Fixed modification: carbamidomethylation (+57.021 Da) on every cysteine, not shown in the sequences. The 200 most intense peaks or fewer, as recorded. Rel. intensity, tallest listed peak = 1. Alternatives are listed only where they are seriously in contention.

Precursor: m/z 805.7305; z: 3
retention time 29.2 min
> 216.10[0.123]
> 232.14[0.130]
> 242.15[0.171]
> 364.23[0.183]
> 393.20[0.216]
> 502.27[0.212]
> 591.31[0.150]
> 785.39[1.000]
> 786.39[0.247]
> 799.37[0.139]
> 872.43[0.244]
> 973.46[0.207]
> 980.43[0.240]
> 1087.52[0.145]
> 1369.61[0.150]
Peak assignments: 502.27 is y4 | 785.39 is y7 +PAD | 393.20 is y7++ | 872.43 is y8 +S | 973.46 is y9 +T | 1087.52 is y10 +N | 364.23 is b3 +LLH | 591.31 is b11++ | 216.10 is int. NT | 786.39 is y7 isotope
Putative IDs:
- LLHGDMDKATVFNTSPADQAQR, probability 90%
Calculated monoisotopic mass: 2414.1649 Da | Matched intensity: 77% | Backbone bonds with an ion: 7 of 21 | Source protein: 1-(5-phosphoribosyl)-5-[(5-phosphoribosylamino)methylideneamino] imidazole-4-carboxamide isomerase (hisA, Q9A230) | Location: 17-38 | Protein's organism: Caulobacter vibrioides | Measured neutral mass: 2414.170 Da | Order taken from the database: L1-H3, G4-V11, P16-D18, Q19-R22

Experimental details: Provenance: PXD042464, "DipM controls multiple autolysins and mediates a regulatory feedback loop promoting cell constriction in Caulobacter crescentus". Sample origin: Caulobacter vibrioides. The study maps protein interaction partners of the cell-division regulator DipM and its autolysin targets in Caulobacter crescentus by crosslinking co-immunoprecipitation and mass spectrometry. These runs belong to the SdpA-FLAG bait experiment, in which the FLAG-tagged lytic transglycosylase SdpA is compared with an untagged SdpA control strain. Recorded for this sample: strain: NA1000 derivative; material: cells; extract: anti-FLAG co-immunoprecipitation after formaldehyde crosslinking. Enzymatic digestion was performed using trypsin. For these measurements the instrument was Q Exactive Plus and fragmentation was done by HCD.